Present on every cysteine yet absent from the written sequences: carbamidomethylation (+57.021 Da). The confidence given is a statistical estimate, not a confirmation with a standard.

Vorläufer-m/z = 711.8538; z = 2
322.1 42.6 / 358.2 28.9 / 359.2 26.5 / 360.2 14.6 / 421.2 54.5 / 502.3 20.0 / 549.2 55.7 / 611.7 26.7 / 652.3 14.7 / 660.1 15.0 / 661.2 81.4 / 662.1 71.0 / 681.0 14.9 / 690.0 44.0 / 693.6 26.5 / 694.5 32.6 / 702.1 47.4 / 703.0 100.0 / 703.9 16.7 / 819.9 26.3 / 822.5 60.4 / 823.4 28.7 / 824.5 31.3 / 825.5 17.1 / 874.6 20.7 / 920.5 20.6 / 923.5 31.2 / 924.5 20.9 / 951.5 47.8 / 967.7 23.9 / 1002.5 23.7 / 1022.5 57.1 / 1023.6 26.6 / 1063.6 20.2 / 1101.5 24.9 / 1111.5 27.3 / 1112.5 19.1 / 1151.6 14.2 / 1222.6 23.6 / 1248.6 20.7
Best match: VTAEAECLQVFR
Estimated confidence: almost certain
Calculated mass: 1421.6973 Da
Matched intensity: 46%
Cleavages seen: 9 of 11
From protein: Translation initiation factor IF-2, chloroplastic (Tb07.28B13.850, Q57WE3)
Position in protein: 617-628
Species: Trypanosoma brucei
Annotation: 322.1 -> y2; 421.2 -> y3; 549.2 -> y4; 611.7 -> y10²⁺; 703.0 -> p-H2O²⁺; 822.5 -> y6; 823.4 -> y6 isotope; 951.5 -> y7; 1002.5 -> b9; 1022.5 -> y8; 1023.6 -> y8 isotope; 1101.5 -> b10; 1151.6 -> y9; 1222.6 -> y10; 1248.6 -> b11

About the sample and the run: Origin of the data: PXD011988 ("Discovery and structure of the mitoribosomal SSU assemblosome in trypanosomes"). Taxonomy: Trypanosoma brucei brucei TREU927. Sample details: strain: TREU927; material: affinity-purified mitoribosomal small subunit assembly intermediate. The proteins had been digested by trypsin. Recorded on LTQ Orbitrap Elite. Fragment tolerance: 0.5 m/z.